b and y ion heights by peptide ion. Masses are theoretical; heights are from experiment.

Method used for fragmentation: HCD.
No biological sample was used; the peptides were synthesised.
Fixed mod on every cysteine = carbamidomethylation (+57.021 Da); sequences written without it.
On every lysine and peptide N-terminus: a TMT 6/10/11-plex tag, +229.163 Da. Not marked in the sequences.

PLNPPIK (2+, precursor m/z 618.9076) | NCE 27
910.592: I = 4 [y6]
861.540: I = 3 [b6]
797.508: I = 21 [y5]
683.465: I = 100 [y4]
651.403: I = 5 [b4]
586.413: I = 15 [y3]
554.350: I = 91 [b3]
489.360: I = 4 [y2]
440.307: I = 29 [b2]
376.276: I = 20 [y1]
342.236: I = 2 [y4(2+)]

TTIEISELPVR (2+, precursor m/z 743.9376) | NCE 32
1312.756: I = 16 [b10]
1213.688: I = 6 [b9]
1156.657: I = 45 [y10]
1116.635: I = 51 [b8]
1055.609: I = 24 [y9]
1003.551: I = 92 [b7]
942.525: I = 34 [y8]
874.508: I = 23 [b6]
813.483: I = 46 [y7]
787.476: I = 37 [b5]
700.399: I = 25 [y6]
674.392: I = 72 [b4]
613.367: I = 6 [y5]
545.350: I = 27 [b3]
484.324: I = 100 [y4]
432.266: I = 32 [b2]
371.240: I = 27 [y3]
331.218: I = 38 [b1]
274.187: I = 1 [y2]
175.119: I = 53 [y1]

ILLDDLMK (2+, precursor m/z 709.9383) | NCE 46
1076.622: I = 6 [y7]
963.538: I = 6 [y6]
912.560: I = 7 [b6]
850.454: I = 6 [y5]
799.476: I = 59 [b5]
735.427: I = 11 [y4]
684.449: I = 22 [b4]
620.400: I = 25 [y3]
569.422: I = 12 [b3]
507.316: I = 28 [y2]
456.338: I = 53 [b2]
376.276: I = 52 [y1]
343.254: I = 100 [b1]

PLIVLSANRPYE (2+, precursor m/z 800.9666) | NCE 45
1274.710: I = 3 [y11]
1161.626: I = 8 [y10]
1048.542: I = 13 [y9]
1037.656: I = 3 [b8]
949.474: I = 7 [y8]
923.613: I = 1 [b7]
852.576: I = 10 [b6]
836.390: I = 7 [y7]
765.544: I = 21 [b5]
749.358: I = 6 [y6]
678.321: I = 5 [y5]
652.460: I = 61 [b4]
597.382: I = 1 [b9(2+)]
564.278: I = 7 [y4]
553.391: I = 88 [b3]
440.307: I = 100 [b2]
408.177: I = 33 [y3]
327.223: I = 8 [b1]
311.124: I = 24 [y2]
148.060: I = 3 [y1]

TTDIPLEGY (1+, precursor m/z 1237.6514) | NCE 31
1056.578: I = 3 [b8]
999.556: I = 13 [b7]
870.513: I = 9 [b6]
757.429: I = 6 [b5]
660.377: I = 44 [b4]
578.282: I = 8 [y5]
547.292: I = 100 [b3]
432.266: I = 3 [b2]
331.218: I = 4 [b1]

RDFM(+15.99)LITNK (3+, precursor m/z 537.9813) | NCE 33
704.450: I = 20 [y4]
591.366: I = 100 [y3]
561.813: I = 10 [b7(2+)]
511.289: I = 60 [b6(2+)]
490.319: I = 50 [y2]
454.747: I = 30 [b5(2+)]
398.205: I = 20 [b4(2+)]
376.276: I = 30 [y1]
251.153: I = 50 [b2(2+)]

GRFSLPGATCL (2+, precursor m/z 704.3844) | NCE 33
1116.636: I = 26 [b9]
1015.589: I = 31 [b8]
944.552: I = 12 [b7]
790.477: I = 60 [b5]
731.376: I = 9 [y7]
677.393: I = 12 [b4]
638.837: I = 100 [b10(2+)]
618.292: I = 100 [y6]
590.361: I = 3 [b3]
558.822: I = 64 [b9(2+)]
508.298: I = 34 [b8(2+)]
472.779: I = 11 [b7(2+)]
444.269: I = 15 [b6(2+)]
443.293: I = 3 [b2]
395.742: I = 12 [b5(2+)]
393.180: I = 23 [y3]
292.133: I = 79 [y2]
132.102: I = 4 [y1]